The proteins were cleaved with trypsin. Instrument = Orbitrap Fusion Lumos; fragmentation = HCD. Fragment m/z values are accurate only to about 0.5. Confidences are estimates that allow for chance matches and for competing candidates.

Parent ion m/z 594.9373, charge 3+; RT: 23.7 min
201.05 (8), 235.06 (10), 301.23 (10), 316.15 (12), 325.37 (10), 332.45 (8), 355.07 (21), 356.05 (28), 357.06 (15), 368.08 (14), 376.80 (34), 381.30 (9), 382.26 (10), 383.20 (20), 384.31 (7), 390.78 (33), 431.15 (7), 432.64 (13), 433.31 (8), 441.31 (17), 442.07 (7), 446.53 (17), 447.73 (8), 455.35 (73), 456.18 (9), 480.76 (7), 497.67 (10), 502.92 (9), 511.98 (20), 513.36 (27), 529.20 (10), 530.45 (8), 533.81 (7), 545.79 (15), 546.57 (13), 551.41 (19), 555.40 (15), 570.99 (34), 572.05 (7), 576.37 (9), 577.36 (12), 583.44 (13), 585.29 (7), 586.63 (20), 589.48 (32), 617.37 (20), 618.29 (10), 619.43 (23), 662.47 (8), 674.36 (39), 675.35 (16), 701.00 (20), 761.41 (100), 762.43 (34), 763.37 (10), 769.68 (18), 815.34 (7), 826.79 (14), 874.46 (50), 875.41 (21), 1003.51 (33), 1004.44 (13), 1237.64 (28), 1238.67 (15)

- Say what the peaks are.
  431.15 [y3]; 617.37 [y5]; 674.36 [y6]; 761.41 [y7]; 381.30 [y7^2]; 874.46 [y8]; 1003.51 [y9]; 570.99 [y10^2]; 1237.64 [y11]; 619.43 [y11^2]; 701.00 [y12^2]; 769.68 [y13^2]; 513.36 [y13^3]; 826.79 [y14^2]; 551.41 [y14^3]; 383.20 [b3]; 390.78 [b6^2]; 455.35 [b7^2]; 511.98 [b8^2]; 555.40 [b9^2]; 529.20 [b4-17]; 384.31 [b3 13C]; 618.29 [y5 13C]; 675.35 [y6 13C]; 762.43 [y7 13C]; 875.41 [y8 13C]; 1004.44 [y9 13C]; 1238.67 [y11 13C]

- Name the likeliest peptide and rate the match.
  MNHYPHELSGGEQQR 99%